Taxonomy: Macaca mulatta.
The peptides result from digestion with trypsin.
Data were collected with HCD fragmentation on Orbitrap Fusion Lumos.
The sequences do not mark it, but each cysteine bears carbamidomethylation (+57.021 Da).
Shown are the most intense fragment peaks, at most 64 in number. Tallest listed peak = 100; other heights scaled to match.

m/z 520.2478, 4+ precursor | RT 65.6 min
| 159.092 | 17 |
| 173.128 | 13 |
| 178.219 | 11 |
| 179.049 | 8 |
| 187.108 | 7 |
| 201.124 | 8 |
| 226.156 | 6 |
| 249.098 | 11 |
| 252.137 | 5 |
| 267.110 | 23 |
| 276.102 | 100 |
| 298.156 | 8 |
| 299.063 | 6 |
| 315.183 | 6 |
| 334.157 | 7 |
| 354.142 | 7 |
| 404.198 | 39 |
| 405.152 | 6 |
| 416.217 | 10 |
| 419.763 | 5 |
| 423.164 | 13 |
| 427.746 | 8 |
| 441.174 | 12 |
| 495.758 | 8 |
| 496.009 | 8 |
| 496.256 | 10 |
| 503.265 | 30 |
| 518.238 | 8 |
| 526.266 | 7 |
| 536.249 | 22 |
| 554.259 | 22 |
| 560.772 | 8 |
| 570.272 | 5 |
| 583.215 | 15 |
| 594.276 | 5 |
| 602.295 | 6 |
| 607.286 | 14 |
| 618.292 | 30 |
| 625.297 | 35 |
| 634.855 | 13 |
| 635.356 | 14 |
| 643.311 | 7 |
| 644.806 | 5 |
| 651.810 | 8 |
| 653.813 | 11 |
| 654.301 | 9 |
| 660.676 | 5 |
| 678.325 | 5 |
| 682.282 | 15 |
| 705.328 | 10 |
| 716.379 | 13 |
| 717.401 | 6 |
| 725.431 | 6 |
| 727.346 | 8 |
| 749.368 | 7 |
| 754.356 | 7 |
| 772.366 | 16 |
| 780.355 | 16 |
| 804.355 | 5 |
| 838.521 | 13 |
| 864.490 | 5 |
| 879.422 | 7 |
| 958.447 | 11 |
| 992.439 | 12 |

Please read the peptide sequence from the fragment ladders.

For precursor m/z 520.2478 and charge 4+: neutral mass 2076.962 Da.

y series, read from the C-terminus, beginning at water plus a proton (19.018):
y1 179.049: +160.031 = C(+57.02)
y2 276.102: +97.053 = P
y3 404.198: +128.096 = K
y4 503.265: +99.067 = V
y5 618.292: +115.027 = D
y6 705.328: +87.036 = S
y 992.439: +287.111 = a gap, perhaps T + W
Step from the final y ion to the whole peptide (MH+): 1085.53 = residues not identified by this step

b series | from N-terminus | start H+ (1.007):
b2 267.110: +266.103 = a gap, perhaps E + H
b3 354.142: +87.032 = S
b4 441.174: +87.032 = S
b5 554.259: +113.085 = L/I
b6 625.297: +71.038 = A
b7 772.366: +147.069 = F
b8 958.447: +186.081 = W

Across the two ladders, b 958.447 to the complement of y 992.439: 128.09 = K

These singly charged ions give only part of the sequence: (266.103 Da)SSLAFWK(287.111 Da)SDVKPC. Read L as L or I.

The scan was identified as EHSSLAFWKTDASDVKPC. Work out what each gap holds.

266.103 Da is EH, whose residues add up to 266.102.
287.111 Da is TDA, whose residues add up to 287.112.
Peptide mass: 2076.957 Da (calculated).

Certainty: high, 99%
Peak annotations:
276.10  y2
404.20  y3
625.30  b6
618.29  y5
503.27  y4
267.11  b2
554.26  b5
536.25  b5-18
159.09  Imm-W
772.37  b7
607.29  b6-18
173.13  SL-28 internal
423.16  b4-18
992.44  y9
441.17  b4
653.81  y11^2+
249.10  b2-18
958.45  b8
416.22  KTDA internal
705.33  y6
727.35  y12^2+
201.12  SL internal
560.77  y10^2+
179.05  y1
651.81  b11^2+
354.14  b3
334.16  FW internal
754.36  b7-18
526.27  a5
315.18  WK internal
226.16  KP internal
644.81  y11-18^2+
252.14  y4^2+
678.33  b12-18^2+
Probably co-isolated: HGTDDGVVWM[+15.9949]NWK (3+, m/z 520.90): b6 583.22, y4 594.28, b7 682.28, y5 780.36, y6 879.42